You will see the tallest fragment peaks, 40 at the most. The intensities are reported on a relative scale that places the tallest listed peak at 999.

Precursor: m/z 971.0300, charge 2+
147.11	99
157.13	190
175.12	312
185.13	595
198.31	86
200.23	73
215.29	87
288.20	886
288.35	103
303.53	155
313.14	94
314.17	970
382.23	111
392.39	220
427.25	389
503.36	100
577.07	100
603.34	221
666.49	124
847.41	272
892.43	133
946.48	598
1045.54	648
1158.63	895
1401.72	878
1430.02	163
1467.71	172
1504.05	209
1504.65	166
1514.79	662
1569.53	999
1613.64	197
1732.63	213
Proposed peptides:
#1 ALEILNELVVEDLSDIR | 0.99
Elemental formula: C85H145N21O30
Monoisotopic mass: 1940.0466 Da
Share of listed intensity explained: 68%
Backbone bonds with an ion: 11 of 16
Protein match: T-complex protein 1 subunit theta (G4VPS5)
Residues: 139-155
Precursor neutral mass: 1940.045 Da
Marked peaks: 157.13 is a2; 175.12 is y1; 185.13 is b2; 288.20 is y2; 314.17 is b3; 427.25 is b4; 603.34 is y5; 847.41 is y7; 946.48 is y8; 1045.54 is y9; 1158.63 is y10; 1401.72 is y12; 1514.79 is y13

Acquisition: Organism of origin: Schistosoma mansoni. Conditions of this sample: material: esophageal fragment; time: adult, 45 days after mouse infection. The proteins underwent trypsin digestion.